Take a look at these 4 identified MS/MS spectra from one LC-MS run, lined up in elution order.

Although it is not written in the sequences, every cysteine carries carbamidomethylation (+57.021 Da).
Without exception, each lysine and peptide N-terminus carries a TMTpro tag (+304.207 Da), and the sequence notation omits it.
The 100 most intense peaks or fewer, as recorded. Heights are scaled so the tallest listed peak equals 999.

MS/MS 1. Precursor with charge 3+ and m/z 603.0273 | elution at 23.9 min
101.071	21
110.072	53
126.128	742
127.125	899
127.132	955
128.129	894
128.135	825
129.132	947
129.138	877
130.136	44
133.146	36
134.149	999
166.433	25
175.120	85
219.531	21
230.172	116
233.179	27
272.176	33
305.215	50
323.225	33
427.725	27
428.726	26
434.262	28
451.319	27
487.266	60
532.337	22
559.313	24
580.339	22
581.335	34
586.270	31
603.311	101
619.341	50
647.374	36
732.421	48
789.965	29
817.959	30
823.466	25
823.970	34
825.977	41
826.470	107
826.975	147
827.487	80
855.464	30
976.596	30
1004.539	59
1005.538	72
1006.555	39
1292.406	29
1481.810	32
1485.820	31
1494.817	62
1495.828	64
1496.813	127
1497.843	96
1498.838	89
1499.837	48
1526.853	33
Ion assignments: 175.12 y1; 487.27 y4; 976.60 y6; 434.26 b1; 619.34 b3; 732.42 b4; 101.07 Imm-Q; 305.22 intact tag; 126.13 reporter ion; 127.13 reporter ion; 127.13 reporter ion; 128.13 reporter ion; 128.14 reporter ion; 129.13 reporter ion; 129.14 reporter ion; 130.14 reporter ion; 133.15 reporter ion; 134.15 reporter ion
Candidate peptides:
- EQGLVGKPSQR	90%
Calculated monoisotopic mass: 1806.0609 Da
Matched intensity: 79%
Backbone bonds with an ion: 6 of 10
From protein: Voltage-dependent L-type calcium channel subunit alpha-1C (Cacna1c, Q01815)
Neutral mass: 1806.060 Da

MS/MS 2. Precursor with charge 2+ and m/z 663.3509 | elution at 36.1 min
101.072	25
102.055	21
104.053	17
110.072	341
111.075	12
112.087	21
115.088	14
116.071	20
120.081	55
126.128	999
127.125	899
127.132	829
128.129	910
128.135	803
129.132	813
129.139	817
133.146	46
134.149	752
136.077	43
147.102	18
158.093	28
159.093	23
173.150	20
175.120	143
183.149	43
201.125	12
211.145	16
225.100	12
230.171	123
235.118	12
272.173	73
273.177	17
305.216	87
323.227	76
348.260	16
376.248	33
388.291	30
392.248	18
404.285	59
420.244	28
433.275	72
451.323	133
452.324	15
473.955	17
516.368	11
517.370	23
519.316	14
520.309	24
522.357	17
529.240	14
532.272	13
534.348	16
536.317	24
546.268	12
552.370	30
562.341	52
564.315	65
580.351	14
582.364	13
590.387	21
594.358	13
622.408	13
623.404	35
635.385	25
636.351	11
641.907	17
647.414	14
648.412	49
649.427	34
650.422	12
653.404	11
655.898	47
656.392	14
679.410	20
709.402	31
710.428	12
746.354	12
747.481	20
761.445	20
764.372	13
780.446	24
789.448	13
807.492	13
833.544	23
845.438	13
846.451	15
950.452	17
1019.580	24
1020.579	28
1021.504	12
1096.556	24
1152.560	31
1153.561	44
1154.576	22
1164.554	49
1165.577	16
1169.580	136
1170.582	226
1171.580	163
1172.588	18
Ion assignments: 175.12 y1; 546.27 y4; 764.37 y6; 950.45 y7; 376.25 b1; 562.34 b2; 709.40 b3; 780.45 b4; 158.09 y1-NH3; 529.24 y4-NH3; 746.35 y6-H2O; 348.26 a1; 101.07 Imm-Q; 102.06 Imm-E; 112.09 Imm-R-NH3; 120.08 Imm-F; 159.09 Imm-W; 305.22 intact tag; 126.13 reporter ion; 127.13 reporter ion; 127.13 reporter ion; 128.13 reporter ion; 128.14 reporter ion; 129.13 reporter ion; 129.14 reporter ion; 133.15 reporter ion; 134.15 reporter ion
Candidate peptides:
- AWFANQER	99%
Calculated monoisotopic mass: 1324.6849 Da
Matched intensity: 73%
Backbone bonds with an ion: 5 of 7
From protein: Nesprin-1 (Syne1, Q6ZWR6)
Neutral mass: 1324.687 Da
Likely interfering peptide: VIMVTGDHPITAK, charge 3, m/z 664.06; its peaks: 451.32 y1; 517.37 b2; 522.36 y2; 623.40 y3; 648.41 b3; 747.48 b4; 833.54 y5; 1020.58 b7

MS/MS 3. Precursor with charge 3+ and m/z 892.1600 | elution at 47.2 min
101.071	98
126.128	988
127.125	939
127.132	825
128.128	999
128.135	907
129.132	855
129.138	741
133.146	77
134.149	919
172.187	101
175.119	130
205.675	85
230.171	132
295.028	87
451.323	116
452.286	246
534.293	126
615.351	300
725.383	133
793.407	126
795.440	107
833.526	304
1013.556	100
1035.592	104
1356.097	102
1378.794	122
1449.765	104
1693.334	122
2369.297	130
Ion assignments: 175.12 y1; 833.53 y4; 1035.59 y6; 1449.77 y10; 725.38 y10++; 452.29 b1; 615.35 b2; 1013.56 b6; 795.44 b4-H2O; 126.13 reporter ion; 127.13 reporter ion; 127.13 reporter ion; 128.13 reporter ion; 128.14 reporter ion; 129.13 reporter ion; 129.14 reporter ion; 133.15 reporter ion; 134.15 reporter ion
Candidate peptides:
- FYPTVTIVIADDSDKPER	90%
Calculated monoisotopic mass: 2673.4511 Da
Matched intensity: 87%
Backbone bonds with an ion: 7 of 17
From protein: Beta-1,4 N-acetylgalactosaminyltransferase 1 (B4galnt1, Q09200)
Neutral mass: 2673.458 Da

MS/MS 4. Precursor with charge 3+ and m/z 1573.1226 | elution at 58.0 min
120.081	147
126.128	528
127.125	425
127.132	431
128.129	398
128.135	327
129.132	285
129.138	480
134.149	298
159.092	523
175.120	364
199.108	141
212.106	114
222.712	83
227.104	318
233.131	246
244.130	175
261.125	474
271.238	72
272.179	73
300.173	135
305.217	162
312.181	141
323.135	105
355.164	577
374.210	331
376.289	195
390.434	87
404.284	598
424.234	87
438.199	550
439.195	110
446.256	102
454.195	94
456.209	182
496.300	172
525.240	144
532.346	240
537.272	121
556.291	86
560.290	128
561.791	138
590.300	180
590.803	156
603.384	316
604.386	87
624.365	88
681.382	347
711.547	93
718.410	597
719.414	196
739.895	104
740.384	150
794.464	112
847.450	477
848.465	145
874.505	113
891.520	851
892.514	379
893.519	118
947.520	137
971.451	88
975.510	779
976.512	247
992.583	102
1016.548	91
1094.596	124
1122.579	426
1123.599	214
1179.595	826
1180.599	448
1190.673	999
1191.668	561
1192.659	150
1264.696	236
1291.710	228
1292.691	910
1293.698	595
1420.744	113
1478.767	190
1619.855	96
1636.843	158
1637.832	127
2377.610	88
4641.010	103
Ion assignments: 175.12 y1; 312.18 y2; 496.30 y4; 624.37 y5; 681.38 y6; 794.46 y7; 891.52 y8; 446.26 y8++; 992.58 y9; 1190.67 y11; 1291.71 y12; 1420.74 y13; 1636.84 y15; 404.28 b1; 532.35 b2; 603.38 b3; 718.41 b4; 847.45 b5; 975.51 b6; 1122.58 b7; 1179.60 b8; 1292.69 b9; 1478.77 b10; 874.51 y8-NH3; 376.29 a1; 947.52 a6; 1264.70 a9; 199.11 int. TP; 227.10 int. PE; 233.13 int. PY-CO; 261.13 int. PY; 272.18 int. IW-CO; 300.17 int. IW; 355.16 int. PEQ; 374.21 int. PYL; 456.21 int. PEQT; 560.29 int. PYLW; 120.08 Imm-F; 159.09 Imm-W; 305.22 intact tag; 126.13 reporter ion; 127.13 reporter ion; 127.13 reporter ion; 128.13 reporter ion; 128.14 reporter ion; 129.13 reporter ion; 129.14 reporter ion; 134.15 reporter ion; 604.39 b3 isotope; 719.41 b4 isotope; 976.51 b6 isotope; 1180.60 b8 isotope; 1191.67 y11 isotope; 1293.70 b9 isotope
Candidate peptides:
- VQADEQFGIWLDSSSPEQTVPYLWSEETPTTPIGQAIHR	99%
Calculated monoisotopic mass: 4716.3309 Da
Matched intensity: 81%
Backbone bonds with an ion: 22 of 38
From protein: Cytoplasmic dynein 1 heavy chain 1 (Dync1h1, Q9JHU4)
Neutral mass: 4716.346 Da

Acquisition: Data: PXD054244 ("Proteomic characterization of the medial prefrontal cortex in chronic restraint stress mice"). The specimen is from Mus musculus. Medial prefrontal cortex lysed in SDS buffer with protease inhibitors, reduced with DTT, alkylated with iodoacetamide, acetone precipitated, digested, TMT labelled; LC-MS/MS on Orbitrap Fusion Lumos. Sample details: material: medial prefrontal cortex. Proteolysis was carried out with trypsin. Instrument used: Orbitrap Fusion Lumos.